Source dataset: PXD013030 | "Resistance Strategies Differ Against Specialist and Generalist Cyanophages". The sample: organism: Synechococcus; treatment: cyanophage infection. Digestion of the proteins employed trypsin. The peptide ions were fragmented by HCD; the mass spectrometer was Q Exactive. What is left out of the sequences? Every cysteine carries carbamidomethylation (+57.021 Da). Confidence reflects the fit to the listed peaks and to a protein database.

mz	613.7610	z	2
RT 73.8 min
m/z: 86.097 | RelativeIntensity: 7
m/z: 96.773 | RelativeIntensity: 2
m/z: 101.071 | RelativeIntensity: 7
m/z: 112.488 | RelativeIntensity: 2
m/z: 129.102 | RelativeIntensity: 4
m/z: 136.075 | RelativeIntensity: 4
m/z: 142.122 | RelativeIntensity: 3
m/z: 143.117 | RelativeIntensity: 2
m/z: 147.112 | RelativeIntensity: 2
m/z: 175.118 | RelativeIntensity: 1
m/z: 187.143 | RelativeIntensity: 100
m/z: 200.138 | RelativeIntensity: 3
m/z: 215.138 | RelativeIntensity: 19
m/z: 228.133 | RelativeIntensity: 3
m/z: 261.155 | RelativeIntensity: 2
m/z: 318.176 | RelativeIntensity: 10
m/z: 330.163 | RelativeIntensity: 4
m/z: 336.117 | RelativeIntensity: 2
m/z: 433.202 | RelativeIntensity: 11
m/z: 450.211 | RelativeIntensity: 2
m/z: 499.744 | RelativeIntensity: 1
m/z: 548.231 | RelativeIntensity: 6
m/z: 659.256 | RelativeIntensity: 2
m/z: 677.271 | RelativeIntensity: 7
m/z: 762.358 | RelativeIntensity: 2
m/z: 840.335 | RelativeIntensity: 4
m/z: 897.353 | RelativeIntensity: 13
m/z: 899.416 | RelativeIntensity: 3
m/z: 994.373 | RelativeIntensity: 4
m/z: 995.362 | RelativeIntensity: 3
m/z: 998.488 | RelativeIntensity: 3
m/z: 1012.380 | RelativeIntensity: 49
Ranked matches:
* TIDGYEDN[+0.9840]GNK: 0.99
Mods: deamidation on N8; Elemental formula: C50H75N13O23; Precursor mass error: -2.0 ppm; Share of listed intensity explained: 88%; Precursor neutral mass: 1225.507 Da; Residues whose order the peaks leave open: T1-I2
Interpreted peaks: 187.14 = a2, 1012.38 = y9, 215.14 = b2, 897.35 = y8, 433.20 = y4, 318.18 = y3, 86.10 = imm. L/I, 677.27 = y6, 548.23 = y5, 136.08 = imm. Y, 129.10 = y1-H2O, 330.16 = b3, 994.37 = y9-H2O, 840.34 = y7, 995.36 = y9-NH3, 659.26 = y6-H2O, 147.11 = y1, 261.16 = y2, 336.12 = DGY internal